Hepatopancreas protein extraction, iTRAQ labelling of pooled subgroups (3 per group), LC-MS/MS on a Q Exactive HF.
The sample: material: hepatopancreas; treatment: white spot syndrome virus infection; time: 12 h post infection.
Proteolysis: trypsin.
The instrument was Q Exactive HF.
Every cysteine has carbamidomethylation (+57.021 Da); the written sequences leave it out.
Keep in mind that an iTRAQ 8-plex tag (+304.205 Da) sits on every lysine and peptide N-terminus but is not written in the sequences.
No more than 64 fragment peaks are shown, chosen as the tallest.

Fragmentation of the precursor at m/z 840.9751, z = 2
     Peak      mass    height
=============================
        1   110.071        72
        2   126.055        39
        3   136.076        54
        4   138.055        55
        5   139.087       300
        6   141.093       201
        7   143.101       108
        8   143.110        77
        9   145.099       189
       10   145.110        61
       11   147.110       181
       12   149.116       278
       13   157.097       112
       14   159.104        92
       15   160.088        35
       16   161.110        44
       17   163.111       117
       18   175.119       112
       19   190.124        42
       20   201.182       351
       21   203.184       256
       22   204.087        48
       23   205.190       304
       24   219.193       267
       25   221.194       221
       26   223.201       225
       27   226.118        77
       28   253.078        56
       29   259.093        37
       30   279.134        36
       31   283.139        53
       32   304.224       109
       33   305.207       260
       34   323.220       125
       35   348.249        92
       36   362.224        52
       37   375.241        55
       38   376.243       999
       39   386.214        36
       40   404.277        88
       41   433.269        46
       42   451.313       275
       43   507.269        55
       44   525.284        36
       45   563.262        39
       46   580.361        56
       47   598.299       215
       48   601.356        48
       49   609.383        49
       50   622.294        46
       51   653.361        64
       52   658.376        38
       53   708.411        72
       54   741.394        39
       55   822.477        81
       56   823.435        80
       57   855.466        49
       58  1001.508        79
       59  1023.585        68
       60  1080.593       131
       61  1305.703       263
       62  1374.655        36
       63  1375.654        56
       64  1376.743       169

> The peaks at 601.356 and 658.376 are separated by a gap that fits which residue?
The residue mass of glycine (G) is 57.021, which matches the gap of 57.020.

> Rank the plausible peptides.
1. APQGPAFQEK	99%

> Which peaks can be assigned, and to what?
internal GPA	226.118
internal PQG	283.139
a(1)+	348.249
b(1)+	376.243
y(1)+	451.313
y(2)+	580.361
b(3)+	601.356
y(9)++	653.361
b(4)+	658.376
y(3)+	708.411
y(4)+	855.466
y(6)+	1023.585
y(7)+	1080.593
y(9)+	1305.703

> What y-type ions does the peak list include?
y1, y2, y3, y4, y6, y7 and y9.

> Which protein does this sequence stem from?
Titin (C7M84_006328, A0A423TF99), residues 1265 to 1274.

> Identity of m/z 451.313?
m/z 451.313 is y(1)+: the last residue (K), charge 1+.